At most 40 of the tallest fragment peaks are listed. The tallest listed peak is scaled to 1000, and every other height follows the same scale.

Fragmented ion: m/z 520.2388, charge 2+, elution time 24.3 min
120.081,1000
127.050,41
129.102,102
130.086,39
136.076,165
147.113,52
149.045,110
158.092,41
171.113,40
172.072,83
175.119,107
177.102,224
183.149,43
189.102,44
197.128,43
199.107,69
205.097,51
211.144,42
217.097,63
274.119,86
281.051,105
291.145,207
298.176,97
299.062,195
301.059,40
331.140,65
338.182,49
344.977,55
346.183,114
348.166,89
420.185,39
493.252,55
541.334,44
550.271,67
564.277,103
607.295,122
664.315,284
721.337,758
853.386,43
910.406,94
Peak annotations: 120.081 [Imm-F]; 158.092 [y1-NH3+]; 172.072 [b3+]; 175.119 [y1+]; 177.102 [int(GF-CO)]; 205.097 [int(GF)]; 346.183 [y4+]; 493.252 [y5+]; 550.271 [y6+]; 607.295 [y7+]; 664.315 [y8+]; 721.337 [y9+]
Best hit: GGGFGGGGFGGGR (secure)
Calculated monoisotopic mass: 1038.4631 Da; Error: -0.1 ppm; Bonds covered: 8 of 12; Protein match: Keratin, type II cytoskeletal 2 epidermal (KRT2, P35908); Residues: 110-122; Organism: Homo sapiens; Measured neutral mass: 1038.463 Da; Cleavage: one end was not made by the enzyme

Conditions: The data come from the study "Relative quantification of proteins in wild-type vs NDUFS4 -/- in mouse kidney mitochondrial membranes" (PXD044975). Origin (species): Mus musculus. Conditions of this sample: material: kidney mitochondrial membranes; genotype: wild type; health: healthy; time: age 4-5 weeks. The proteins had been digested by trypsin. Spectra from Q Exactive HF, fragmentation method HCD.